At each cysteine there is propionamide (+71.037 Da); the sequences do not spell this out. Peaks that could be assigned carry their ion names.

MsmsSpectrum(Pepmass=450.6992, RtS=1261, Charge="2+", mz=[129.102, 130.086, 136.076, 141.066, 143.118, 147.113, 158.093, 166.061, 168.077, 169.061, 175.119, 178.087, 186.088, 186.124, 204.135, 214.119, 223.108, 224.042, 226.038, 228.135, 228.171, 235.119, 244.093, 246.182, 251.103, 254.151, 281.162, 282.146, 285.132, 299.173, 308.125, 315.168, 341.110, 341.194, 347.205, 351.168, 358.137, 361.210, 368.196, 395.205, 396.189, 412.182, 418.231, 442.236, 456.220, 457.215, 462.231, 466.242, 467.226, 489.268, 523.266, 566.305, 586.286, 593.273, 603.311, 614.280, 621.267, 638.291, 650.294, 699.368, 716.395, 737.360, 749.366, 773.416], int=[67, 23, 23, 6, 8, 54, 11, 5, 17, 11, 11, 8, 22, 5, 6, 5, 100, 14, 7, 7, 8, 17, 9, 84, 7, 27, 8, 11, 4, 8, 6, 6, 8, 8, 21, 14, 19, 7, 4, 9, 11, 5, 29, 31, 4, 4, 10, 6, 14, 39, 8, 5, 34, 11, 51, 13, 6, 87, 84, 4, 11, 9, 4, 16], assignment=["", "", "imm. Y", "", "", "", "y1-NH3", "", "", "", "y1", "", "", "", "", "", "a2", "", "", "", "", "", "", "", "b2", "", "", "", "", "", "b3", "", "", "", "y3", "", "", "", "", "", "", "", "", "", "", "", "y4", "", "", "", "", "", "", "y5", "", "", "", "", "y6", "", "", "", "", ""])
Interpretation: SYGMDTAR
P(correct): 98%
Mass error: +3.5 ppm

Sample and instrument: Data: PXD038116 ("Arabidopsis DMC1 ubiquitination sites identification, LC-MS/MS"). Sample conditions: organism: Arabidopsis thaliana; material: recombinant DMC1 protein purified from Escherichia coli; treatment: in vitro ubiquitination assay. Protease: trypsin. MS used: Orbitrap Fusion Lumos.